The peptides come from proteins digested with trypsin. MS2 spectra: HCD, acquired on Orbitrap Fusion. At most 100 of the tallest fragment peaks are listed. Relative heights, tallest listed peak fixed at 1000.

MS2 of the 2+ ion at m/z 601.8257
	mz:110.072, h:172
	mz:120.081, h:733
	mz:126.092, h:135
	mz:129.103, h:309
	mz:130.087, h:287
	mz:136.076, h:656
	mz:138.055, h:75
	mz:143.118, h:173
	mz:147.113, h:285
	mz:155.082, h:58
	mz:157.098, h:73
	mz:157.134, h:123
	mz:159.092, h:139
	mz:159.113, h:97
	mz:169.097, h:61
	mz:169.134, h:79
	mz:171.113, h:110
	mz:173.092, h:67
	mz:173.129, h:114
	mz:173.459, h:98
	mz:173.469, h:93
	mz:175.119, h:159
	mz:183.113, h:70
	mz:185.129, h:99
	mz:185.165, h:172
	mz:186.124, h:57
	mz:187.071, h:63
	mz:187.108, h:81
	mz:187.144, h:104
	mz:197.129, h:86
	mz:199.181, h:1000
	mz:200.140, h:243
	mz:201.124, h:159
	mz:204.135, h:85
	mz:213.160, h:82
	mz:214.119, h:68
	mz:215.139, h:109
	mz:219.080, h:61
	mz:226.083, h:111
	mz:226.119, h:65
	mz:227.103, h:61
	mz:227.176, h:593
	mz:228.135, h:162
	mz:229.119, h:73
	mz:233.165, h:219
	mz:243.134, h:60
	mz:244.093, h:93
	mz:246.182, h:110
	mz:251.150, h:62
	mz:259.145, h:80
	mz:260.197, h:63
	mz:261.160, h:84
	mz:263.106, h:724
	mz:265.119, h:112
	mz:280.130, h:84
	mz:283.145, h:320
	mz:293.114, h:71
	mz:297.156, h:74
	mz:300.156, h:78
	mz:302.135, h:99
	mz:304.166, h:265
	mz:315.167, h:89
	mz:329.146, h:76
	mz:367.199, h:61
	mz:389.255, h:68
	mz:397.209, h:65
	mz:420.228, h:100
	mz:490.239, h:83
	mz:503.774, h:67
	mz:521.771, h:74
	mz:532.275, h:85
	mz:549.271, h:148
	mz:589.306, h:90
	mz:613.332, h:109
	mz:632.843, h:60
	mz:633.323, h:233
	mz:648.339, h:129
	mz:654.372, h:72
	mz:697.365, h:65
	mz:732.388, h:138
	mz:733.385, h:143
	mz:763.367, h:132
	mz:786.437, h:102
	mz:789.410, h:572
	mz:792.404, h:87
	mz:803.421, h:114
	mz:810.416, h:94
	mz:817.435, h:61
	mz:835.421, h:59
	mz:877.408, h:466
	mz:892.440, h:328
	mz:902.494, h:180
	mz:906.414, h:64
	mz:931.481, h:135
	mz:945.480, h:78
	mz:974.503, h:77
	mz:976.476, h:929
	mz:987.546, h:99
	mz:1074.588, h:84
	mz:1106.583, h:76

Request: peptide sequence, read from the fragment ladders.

A precursor at m/z 601.8257 with charge 2+ means a neutral mass of 1201.637 Da.

y fragments, read from the C-terminus, starting with one water and one proton (19.018):
y1 147.113: +128.095 = K
y2 260.197: +113.084 = L/I
y3 420.228: +160.031 = C(+57.02)
y4 549.271: +129.043 = E
y5 648.339: +99.068 = V
y6 763.367: +115.028 = D
y7 877.408: +114.041 = N
y8 976.476: +99.068 = V
How far from the last y ion to MH+? 226.17 = maybe L/I + L/I

Together the steps give [gap 226.17]VNDVEC(cam)LK, with each open stretch written as its mass. Mass does not tell L from I, so L stands for either.

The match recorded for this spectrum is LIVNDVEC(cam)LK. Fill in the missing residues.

226.17: LI, 226.168 by calculation
Whole peptide: calculated 1201.638 Da, measured 1201.637.

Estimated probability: 0.99
Explained peaks:
* 129.103 = y1-H2O
* 130.087 = y1-NH3
* 147.113 = y1
* 199.181 = a2
* 227.176 = b2
* 260.197 = y2
* 329.146 = int. VND
* 420.228 = y3
* 549.271 = y4
* 648.339 = y5
* 763.367 = y6
* 877.408 = y7
* 976.476 = y8